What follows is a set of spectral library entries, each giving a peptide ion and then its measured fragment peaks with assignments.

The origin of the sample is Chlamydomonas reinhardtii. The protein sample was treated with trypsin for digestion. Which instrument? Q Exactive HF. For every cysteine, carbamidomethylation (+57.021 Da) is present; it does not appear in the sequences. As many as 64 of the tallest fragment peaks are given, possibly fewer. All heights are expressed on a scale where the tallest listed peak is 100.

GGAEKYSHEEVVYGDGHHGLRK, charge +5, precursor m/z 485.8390
#1 {101.072, 2}
#2 {102.055, 1} "Imm-E"
#3 {110.072, 4} "Imm-H"
#4 {111.056, 2}
#5 {120.081, 1}
#6 {129.102, 6} "y1-18"
#7 {130.087, 2} "y1-17"
#8 {136.076, 14} "Imm-Y"
#9 {141.066, 1}
#10 {147.113, 2} "y1"
#11 {148.087, 1}
#12 {150.067, 1}
#13 {155.082, 1}
#14 {164.082, 1}
#15 {175.119, 6}
#16 {178.053, 15}
#17 {183.077, 1}
#18 {185.165, 10}
#19 {193.000, 2}
#20 {199.181, 2}
#21 {210.026, 20}
#22 {210.121, 1}
#23 {213.160, 3}
#24 {219.118, 1}
#25 {242.150, 1}
#26 {247.109, 1}
#27 {275.958, 2}
#28 {285.135, 1}
#29 {302.173, 1}
#30 {307.931, 1}
#31 {311.176, 1}
#32 {315.131, 3} "b4"
#33 {346.178, 2}
#34 {364.957, 4}
#35 {367.135, 2} "int(GDGH)"
#36 {370.164, 2}
#37 {373.807, 2}
#38 {390.210, 8}
#39 {402.733, 16} "y7^2"
#40 {407.863, 3}
#41 {410.171, 3}
#42 {415.699, 13} "b8^2"
#43 {424.709, 4}
#44 {463.237, 11}
#45 {466.218, 5}
#46 {466.994, 5}
#47 {468.257, 21}
#48 {473.321, 10} "y4"
#49 {480.211, 29} "b9^2"
#50 {488.758, 40} "y9^2"
#51 {506.245, 4}
#52 {544.736, 100} "b10^2"
#53 {570.291, 27} "y10^2"
#54 {580.273, 29}
#55 {594.273, 20} "b11^2"
#56 {602.784, 9}
#57 {610.377, 29} "y5"
#58 {611.791, 24}
#59 {671.806, 8}
#60 {753.380, 44}
Posterior probability: 99%

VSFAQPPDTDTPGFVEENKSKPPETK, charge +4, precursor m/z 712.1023
#1 {120.081, 5} "Imm-F"
#2 {123.117, 2}
#3 {129.102, 2} "y1-18"
#4 {155.081, 2} "int(PG)"
#5 {166.159, 3}
#6 {200.103, 2} "int(AQ)"
#7 {207.113, 2} "int(SF-28)"
#8 {210.025, 4}
#9 {213.087, 2} "int(PD)"
#10 {216.120, 2}
#11 {219.113, 2} "int(FA)"
#12 {235.108, 3} "int(SF)"
#13 {245.113, 2}
#14 {248.161, 5} "y2"
#15 {285.181, 8}
#16 {298.201, 93}
#17 {302.150, 5} "int(PGF)"
#18 {306.145, 3} "int(SFA)"
#19 {310.140, 4} "int(PPD)"
#20 {316.166, 10} "b3-18"
#21 {324.156, 2} "int(PPE)"
#22 {334.176, 4} "b3"
#23 {339.178, 2}
#24 {347.170, 5} "int(FAQ)"
#25 {373.222, 2}
#26 {377.219, 2} "a4"
#27 {381.190, 2}
#28 {397.223, 2}
#29 {401.221, 3} "int(PGFV)"
#30 {405.213, 9} "b4"
#31 {411.197, 11}
#32 {425.214, 2}
#33 {429.161, 4} "int(PDTD)"
#34 {434.205, 5} "int(SFAQ)"
#35 {443.213, 6}
#36 {459.270, 5}
#37 {474.255, 8} "y4"
#38 {499.302, 90}
#39 {514.787, 5} "y9^2"
#40 {526.214, 37} "int(PPDTD)"
#41 {533.270, 11} "b5"
#42 {553.298, 9} "y5-18"
#43 {562.963, 15} "y15^3"
#44 {571.309, 75} "y5"
#45 {583.273, 7}
#46 {599.269, 5}
#47 {609.252, 12}
#48 {627.262, 20} "int(PPDTDT)"
#49 {634.828, 3} "y11-18^2"
#50 {643.833, 4} "y11^2"
#51 {693.372, 14} "y12^2"
#52 {699.402, 9} "y6"
#53 {733.359, 11}
#54 {765.710, 25}
#55 {771.715, 47} "y21^3"
#56 {781.344, 12}
#57 {786.435, 29} "y7"
#58 {795.413, 41} "y14^2"
#59 {834.932, 12} "y15-18^2"
#60 {843.939, 100} "y15^2"
#61 {1028.577, 12} "y9"
#62 {1116.579, 23}
#63 {1157.587, 32}
#64 {1286.664, 36} "y11"
Posterior probability: 99%